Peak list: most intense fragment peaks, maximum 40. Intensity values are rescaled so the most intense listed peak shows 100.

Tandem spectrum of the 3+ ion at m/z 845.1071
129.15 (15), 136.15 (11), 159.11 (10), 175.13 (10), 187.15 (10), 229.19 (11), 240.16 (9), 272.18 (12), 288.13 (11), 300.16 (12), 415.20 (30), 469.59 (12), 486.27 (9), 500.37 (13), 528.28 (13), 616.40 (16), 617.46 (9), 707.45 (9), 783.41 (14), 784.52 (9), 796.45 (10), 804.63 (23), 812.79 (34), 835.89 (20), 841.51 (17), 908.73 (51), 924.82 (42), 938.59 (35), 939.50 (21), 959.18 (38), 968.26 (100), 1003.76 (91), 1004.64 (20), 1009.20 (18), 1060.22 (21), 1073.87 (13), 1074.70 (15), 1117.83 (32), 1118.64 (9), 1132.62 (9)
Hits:
* ADIDLASGSSAVEGKGHPPTQILNR 90%
Modifications: none | Molecular formula: C107H177N33O38 | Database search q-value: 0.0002 | From protein: OTU domain-containing protein 4 (Otud4, B2RRE7) | Location: 940-964 | Observed mass: 2532.299 Da | Order not fixed by the main ion series: A1-D2, G8-K15, G16-H17, P19-N24
Fragment matches: a2 159.11, y1 175.13, b2 187.15, a3 or y2-NH3 272.18, b3 300.16, b4 415.20, a5 500.37, b5 528.28, y21^3 707.45, y23^3 783.41, y7 841.51, y18^2 924.82, y8 938.59, y8 M+1 939.50, y19-H2O^2 959.18, y19^2 968.26, y20^2 1003.76, y21^2 1060.22, y22^2 1117.83, y10 1132.62

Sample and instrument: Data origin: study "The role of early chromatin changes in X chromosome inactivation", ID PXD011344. Origin (species): Mus musculus. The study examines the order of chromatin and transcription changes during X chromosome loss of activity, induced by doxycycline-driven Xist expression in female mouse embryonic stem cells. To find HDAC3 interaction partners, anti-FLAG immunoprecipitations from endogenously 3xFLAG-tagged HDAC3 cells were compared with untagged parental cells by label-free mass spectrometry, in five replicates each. Sample details: strain: TX1072 female embryonic stem cell line or derived clone; material: embryonic stem cell nuclear extract; extract: anti-FLAG immunoprecipitation, on-bead digest. The digesting enzyme was trypsin. Instrument used: Orbitrap Fusion. Fragmentation used: HCD. Fragment m/z values are accurate only to about 0.5.